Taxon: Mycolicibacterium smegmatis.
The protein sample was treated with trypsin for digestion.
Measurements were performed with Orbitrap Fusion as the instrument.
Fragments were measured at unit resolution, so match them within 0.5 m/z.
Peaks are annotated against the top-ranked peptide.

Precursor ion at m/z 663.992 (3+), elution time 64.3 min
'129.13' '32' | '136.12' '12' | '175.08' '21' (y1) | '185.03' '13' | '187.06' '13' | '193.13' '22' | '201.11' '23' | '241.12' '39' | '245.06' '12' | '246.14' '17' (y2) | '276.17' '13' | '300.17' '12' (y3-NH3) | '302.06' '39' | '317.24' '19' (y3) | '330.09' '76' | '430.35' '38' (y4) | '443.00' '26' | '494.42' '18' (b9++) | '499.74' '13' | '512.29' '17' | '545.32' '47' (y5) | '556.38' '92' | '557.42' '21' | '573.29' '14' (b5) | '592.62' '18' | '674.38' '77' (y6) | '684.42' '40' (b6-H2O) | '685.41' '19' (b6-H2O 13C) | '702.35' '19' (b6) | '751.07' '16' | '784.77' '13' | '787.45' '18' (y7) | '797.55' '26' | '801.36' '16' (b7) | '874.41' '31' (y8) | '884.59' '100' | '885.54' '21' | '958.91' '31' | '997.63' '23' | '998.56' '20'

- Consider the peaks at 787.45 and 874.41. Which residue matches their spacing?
  A difference of 86.96 is observed; it matches serine (S), residue mass 87.03.

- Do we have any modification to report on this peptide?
  No.

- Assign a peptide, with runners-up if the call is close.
  TKEVDEVADESLEDLAAR
Confidence: secure

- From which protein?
  dUTPase (MSMEI_5183, I7G7C4), residues 12 to 29.

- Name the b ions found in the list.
  b5, b6, b7 and b9.